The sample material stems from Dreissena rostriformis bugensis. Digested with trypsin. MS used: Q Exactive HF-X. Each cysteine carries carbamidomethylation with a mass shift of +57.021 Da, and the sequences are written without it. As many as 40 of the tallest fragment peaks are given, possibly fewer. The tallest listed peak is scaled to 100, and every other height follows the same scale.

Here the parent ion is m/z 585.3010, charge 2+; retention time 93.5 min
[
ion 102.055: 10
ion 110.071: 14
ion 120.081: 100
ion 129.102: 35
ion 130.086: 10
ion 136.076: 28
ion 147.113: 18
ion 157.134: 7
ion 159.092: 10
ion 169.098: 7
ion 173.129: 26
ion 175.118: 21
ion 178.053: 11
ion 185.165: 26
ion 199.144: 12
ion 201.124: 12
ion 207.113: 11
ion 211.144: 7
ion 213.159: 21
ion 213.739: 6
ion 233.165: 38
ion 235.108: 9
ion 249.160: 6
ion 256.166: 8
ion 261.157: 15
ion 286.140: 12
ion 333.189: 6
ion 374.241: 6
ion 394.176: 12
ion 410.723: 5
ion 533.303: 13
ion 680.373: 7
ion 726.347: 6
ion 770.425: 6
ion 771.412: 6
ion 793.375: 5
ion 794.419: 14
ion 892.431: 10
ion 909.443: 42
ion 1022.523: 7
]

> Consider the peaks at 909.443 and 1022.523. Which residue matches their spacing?
Observed difference: 113.080. Matching residue: leucine or isoleucine (L/I). Residue mass: 113.084.

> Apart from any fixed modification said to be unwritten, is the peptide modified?
The answer is no.

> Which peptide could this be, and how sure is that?
FIDNFSIGTR - secure, 99%

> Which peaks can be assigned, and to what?
F immonium 120.081
internal-SI-CO 173.129
y1 175.118
internal-SI 201.124
internal-FS-CO 207.113
a2 233.165
internal-FS 235.108
b2 261.157
y3 333.189
y5 533.303
y6 680.373
y7 794.419
y8 909.443
y9 1022.523

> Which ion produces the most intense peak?
The m/z 120.081 peak is F immonium, meaning the immonium ion of phenylalanine.